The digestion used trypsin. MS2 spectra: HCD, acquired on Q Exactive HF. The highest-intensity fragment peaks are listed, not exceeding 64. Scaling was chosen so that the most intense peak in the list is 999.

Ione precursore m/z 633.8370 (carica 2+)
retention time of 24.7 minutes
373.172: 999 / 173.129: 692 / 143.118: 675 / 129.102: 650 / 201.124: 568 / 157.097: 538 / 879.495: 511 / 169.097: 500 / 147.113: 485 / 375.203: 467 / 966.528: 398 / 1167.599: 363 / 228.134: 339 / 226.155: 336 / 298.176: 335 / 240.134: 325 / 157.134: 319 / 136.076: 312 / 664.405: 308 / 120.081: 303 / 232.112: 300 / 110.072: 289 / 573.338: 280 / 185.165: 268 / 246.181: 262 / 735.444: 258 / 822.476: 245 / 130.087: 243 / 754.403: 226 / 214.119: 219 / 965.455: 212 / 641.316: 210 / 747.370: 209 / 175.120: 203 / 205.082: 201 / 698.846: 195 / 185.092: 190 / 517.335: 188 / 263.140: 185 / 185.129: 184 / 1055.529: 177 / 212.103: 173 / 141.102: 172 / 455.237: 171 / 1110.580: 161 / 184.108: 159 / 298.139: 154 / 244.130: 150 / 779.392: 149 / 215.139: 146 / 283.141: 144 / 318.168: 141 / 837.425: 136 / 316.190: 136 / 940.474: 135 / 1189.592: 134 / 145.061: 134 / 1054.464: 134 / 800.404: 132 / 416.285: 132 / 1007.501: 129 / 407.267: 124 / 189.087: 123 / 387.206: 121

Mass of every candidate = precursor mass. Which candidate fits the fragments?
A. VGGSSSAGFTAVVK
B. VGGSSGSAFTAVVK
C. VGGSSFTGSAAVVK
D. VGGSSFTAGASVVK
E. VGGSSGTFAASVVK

B; VGGSSGSAFTAVVK. Matched b and y fragment ions: 11 for A, 13 for B, 10 for C, 9 for D and 9 for E.

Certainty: very strong, 99%
Peak identities: 129.10 a2; 157.10 b2; 879.50 y9; 147.11 y1; 966.53 y10; 1167.60 y13; 664.41 y6; 120.08 F immonium; 246.18 y2; 735.44 y7; 822.48 y8; 130.09 y1-NH3; 214.12 b3; 517.34 y5; 1110.58 y12; 283.14 b4-H2O; 416.29 y4